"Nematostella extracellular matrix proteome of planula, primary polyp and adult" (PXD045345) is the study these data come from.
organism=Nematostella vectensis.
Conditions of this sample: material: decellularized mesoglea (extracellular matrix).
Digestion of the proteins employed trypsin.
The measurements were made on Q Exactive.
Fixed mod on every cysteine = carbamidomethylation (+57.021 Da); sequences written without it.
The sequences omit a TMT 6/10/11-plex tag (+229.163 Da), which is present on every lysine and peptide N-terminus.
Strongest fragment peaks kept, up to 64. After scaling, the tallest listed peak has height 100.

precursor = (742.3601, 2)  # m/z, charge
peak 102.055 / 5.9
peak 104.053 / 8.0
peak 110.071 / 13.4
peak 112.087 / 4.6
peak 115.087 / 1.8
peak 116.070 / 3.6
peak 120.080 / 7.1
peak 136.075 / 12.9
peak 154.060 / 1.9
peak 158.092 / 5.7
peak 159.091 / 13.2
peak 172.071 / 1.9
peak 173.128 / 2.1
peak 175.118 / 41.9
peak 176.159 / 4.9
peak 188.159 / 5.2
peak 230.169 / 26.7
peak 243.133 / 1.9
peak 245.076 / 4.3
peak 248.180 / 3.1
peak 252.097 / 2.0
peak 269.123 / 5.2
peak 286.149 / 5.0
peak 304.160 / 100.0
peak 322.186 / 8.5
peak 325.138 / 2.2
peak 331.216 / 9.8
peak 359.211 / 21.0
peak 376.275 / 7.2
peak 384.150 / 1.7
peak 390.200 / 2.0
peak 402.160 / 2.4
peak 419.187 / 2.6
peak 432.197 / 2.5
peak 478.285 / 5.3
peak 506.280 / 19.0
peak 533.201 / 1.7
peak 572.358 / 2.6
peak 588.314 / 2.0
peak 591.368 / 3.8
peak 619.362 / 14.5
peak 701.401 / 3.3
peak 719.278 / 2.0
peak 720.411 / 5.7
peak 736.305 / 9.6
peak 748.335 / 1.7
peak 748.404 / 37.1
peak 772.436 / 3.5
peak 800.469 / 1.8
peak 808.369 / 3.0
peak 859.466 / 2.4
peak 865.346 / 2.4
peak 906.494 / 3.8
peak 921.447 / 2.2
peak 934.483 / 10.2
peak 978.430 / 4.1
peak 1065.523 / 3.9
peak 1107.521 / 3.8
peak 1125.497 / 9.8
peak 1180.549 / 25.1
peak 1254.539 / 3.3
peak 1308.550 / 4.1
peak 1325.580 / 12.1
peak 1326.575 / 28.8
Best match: EFLEWMDER 99%
Formula: C64[13C]4H99N14[15N]O20S
Calculated monoisotopic mass: 1482.7016 Da
Precursor error: +2.7 ppm
Explained intensity: 73%
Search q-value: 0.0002
Source protein: GDP/GTP exchange factor Sec2 N-terminal domain-containing protein (NEMVEDRAFT_v1g233044, A7SDC4)
Taxon: Nematostella vectensis
Order taken from the database: none
Annotation:
peak 102.055 / 5.9 = immonium E
peak 104.053 / 8.0 = immonium M
peak 110.071 / 13.4 = unassigned
peak 112.087 / 4.6 = immonium R-17
peak 115.087 / 1.8 = unassigned
peak 116.070 / 3.6 = unassigned
peak 120.080 / 7.1 = immonium F
peak 136.075 / 12.9 = unassigned
peak 154.060 / 1.9 = unassigned
peak 158.092 / 5.7 = y(1)-17
peak 159.091 / 13.2 = immonium W
peak 172.071 / 1.9 = unassigned
peak 173.128 / 2.1 = unassigned
peak 175.118 / 41.9 = y(1)
peak 176.159 / 4.9 = unassigned
peak 188.159 / 5.2 = unassigned
peak 230.169 / 26.7 = cleaved tag
peak 243.133 / 1.9 = int(LE)
peak 245.076 / 4.3 = int(DE)
peak 248.180 / 3.1 = unassigned
peak 252.097 / 2.0 = unassigned
peak 269.123 / 5.2 = unassigned
peak 286.149 / 5.0 = y(2)-18
peak 304.160 / 100.0 = y(2)
peak 322.186 / 8.5 = unassigned
peak 325.138 / 2.2 = unassigned
peak 331.216 / 9.8 = a(1)
peak 359.211 / 21.0 = b(1)
peak 376.275 / 7.2 = unassigned
peak 384.150 / 1.7 = unassigned
peak 390.200 / 2.0 = int(FLE)
peak 402.160 / 2.4 = y(3)-17
peak 419.187 / 2.6 = y(3)
peak 432.197 / 2.5 = unassigned
peak 478.285 / 5.3 = a(2)
peak 506.280 / 19.0 = b(2)
peak 533.201 / 1.7 = y(4)-17
peak 572.358 / 2.6 = unassigned
peak 588.314 / 2.0 = unassigned
peak 591.368 / 3.8 = a(3)
peak 619.362 / 14.5 = b(3)
peak 701.401 / 3.3 = unassigned
peak 719.278 / 2.0 = y(5)-17
peak 720.411 / 5.7 = a(4)
peak 736.305 / 9.6 = y(5)
peak 748.335 / 1.7 = unassigned
peak 748.404 / 37.1 = b(4)
peak 772.436 / 3.5 = unassigned
peak 800.469 / 1.8 = unassigned
peak 808.369 / 3.0 = unassigned
peak 859.466 / 2.4 = unassigned
peak 865.346 / 2.4 = y(6)
peak 906.494 / 3.8 = a(5)
peak 921.447 / 2.2 = unassigned
peak 934.483 / 10.2 = b(5)
peak 978.430 / 4.1 = y(7)
peak 1065.523 / 3.9 = b(6)
peak 1107.521 / 3.8 = unassigned
peak 1125.497 / 9.8 = y(8)
peak 1180.549 / 25.1 = b(7)
peak 1254.539 / 3.3 = unassigned
peak 1308.550 / 4.1 = unassigned
peak 1325.580 / 12.1 = unassigned
peak 1326.575 / 28.8 = unassigned